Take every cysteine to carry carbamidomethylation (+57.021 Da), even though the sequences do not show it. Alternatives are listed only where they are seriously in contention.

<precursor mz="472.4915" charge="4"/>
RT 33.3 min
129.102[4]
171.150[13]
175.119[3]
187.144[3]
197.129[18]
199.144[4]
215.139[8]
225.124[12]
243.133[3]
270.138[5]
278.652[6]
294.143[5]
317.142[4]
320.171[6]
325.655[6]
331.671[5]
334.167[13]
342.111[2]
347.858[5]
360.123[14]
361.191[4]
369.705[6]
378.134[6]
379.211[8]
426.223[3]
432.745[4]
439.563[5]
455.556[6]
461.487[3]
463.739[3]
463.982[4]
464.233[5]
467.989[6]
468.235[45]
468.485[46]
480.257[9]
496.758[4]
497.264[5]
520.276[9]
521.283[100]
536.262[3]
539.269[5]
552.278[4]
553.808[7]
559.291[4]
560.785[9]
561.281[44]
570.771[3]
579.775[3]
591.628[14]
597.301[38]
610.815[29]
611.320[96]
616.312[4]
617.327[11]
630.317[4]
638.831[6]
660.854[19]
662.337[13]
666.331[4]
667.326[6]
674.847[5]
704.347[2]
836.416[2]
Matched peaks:
  175.119 y1 +R
  379.211 y3 +FG
  480.257 y4 +T
  836.416 y7 +PQM
  496.758 y8²⁺ +R
  561.281 y9²⁺ +Q[+0.9840]
  610.815 y10²⁺ +V
  674.847 y11²⁺ +Q
  559.291 y14³⁺ +RGN
  597.301 y15³⁺ +N
  539.269 b5
  270.138 b5²⁺
  667.326 b6 +Q
  334.167 b6²⁺
  638.831 b11²⁺
  426.223 b11³⁺
  704.347 b12²⁺ +M
  552.278 y9-H2O²⁺
  666.331 y11-NH3²⁺
  325.655 b6-NH3²⁺
  630.317 b11-NH3²⁺
  467.989 p-H2O⁴⁺
  468.235 p-NH3⁴⁺
  468.485 p-NH3⁴⁺ 13C
Putative peptide: PNRGNQVQ[+0.9840]RPQMTFGR (95%)
Modifications: deamidation on Q8
Molecular formula: C78H127N29O24S
Theoretical neutral mass: 1885.9329 Da
Error: +2.1 ppm
Protein match: Protein SSX3 (SSX3, Q99909)
Protein positions: 88-103
Species: Homo sapiens
Order not fixed by the main ion series: R3-N5, P10-Q11, F14-G15

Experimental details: Origin (species): Homo sapiens. The fragmentation method was HCD.